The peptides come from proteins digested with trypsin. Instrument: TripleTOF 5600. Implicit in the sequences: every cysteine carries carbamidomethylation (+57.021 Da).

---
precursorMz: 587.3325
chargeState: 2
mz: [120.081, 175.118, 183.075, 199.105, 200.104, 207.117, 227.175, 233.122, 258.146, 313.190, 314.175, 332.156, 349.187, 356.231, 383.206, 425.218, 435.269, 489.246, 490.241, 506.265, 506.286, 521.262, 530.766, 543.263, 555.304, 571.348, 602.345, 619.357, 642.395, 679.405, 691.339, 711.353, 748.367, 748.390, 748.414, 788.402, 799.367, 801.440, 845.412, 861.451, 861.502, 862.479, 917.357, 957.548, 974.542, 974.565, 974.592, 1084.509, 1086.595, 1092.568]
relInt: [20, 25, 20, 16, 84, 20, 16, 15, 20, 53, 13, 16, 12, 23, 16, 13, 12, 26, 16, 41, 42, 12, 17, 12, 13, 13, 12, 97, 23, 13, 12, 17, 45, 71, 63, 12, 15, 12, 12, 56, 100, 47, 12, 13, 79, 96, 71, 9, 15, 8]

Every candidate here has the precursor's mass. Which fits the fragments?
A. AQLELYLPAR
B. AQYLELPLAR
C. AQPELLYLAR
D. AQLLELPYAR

Candidate D: AQLLELPYAR. Count of matched b and y ions: 6 for A, 3 for B, 3 for C and 8 for D.

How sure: 99%
Peaks accounted for: y5 = 619.357; y8 = 974.565; b2 = 200.104; y6 = 748.390; b7-NH3 = 748.414; b3 = 313.190; y4 = 506.265; y4-NH3 = 489.246; y1 = 175.118; b2-NH3 = 183.075; int(LL) = 227.175; int(PYA) = 332.156; b5 = 555.304; y8-NH3 = 957.548